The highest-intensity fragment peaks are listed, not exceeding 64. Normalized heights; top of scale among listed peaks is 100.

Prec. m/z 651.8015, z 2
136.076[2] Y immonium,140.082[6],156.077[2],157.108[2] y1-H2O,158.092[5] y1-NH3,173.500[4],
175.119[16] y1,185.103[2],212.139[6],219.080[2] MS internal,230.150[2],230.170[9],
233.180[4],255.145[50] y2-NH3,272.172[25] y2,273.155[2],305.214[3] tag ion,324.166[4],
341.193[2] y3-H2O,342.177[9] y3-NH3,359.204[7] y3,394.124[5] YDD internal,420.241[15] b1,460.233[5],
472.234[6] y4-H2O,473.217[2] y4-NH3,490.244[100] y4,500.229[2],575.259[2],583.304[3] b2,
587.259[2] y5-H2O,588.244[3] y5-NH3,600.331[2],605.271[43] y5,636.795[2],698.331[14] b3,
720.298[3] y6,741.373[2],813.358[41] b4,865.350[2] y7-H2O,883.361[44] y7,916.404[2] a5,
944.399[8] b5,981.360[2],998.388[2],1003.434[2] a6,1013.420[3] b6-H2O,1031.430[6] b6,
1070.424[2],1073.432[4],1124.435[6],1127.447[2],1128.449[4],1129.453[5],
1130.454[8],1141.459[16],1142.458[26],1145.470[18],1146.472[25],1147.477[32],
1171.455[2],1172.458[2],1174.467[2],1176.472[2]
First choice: [TMTpro]-DYDDMSPR
Certainty: 99%
Modified residues: a TMTpro tag on the N-terminus
Formula: C48[13C]7H84N12[15N]2O20S
Monoisotopic mass: 1301.5883 Da
Error: +0.1 ppm
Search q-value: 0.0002

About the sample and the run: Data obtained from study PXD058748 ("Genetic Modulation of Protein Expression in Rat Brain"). Sample organism: Rattus norvegicus. Recorded for this sample: material: whole brain. Protease for the digest: trypsin. Acquisition: HCD on Orbitrap Fusion.